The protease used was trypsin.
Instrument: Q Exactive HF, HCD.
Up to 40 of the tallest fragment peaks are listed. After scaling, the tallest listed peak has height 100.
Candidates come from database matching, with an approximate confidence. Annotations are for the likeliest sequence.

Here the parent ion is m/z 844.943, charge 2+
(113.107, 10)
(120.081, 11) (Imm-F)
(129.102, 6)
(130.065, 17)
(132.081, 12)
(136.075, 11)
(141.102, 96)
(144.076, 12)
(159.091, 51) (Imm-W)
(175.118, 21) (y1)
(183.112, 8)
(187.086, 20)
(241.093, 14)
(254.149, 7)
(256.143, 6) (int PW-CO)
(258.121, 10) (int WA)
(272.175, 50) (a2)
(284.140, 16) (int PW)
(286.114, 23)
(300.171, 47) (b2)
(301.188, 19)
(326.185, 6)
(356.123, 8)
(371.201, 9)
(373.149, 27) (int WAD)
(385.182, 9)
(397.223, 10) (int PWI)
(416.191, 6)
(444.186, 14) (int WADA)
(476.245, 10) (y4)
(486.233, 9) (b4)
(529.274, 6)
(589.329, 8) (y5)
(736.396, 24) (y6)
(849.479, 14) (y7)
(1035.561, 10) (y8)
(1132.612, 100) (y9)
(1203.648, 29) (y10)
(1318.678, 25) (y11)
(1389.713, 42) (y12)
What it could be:
#1 IWADAPWIFLATER	99%
Formula: C82H117N19O20
Theoretical neutral mass: 1687.8722 Da
Bonds covered: 10 of 13
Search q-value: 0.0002
Observed mass: 1687.871 Da
Order not shown by the fragments: I1-W2, A11-E13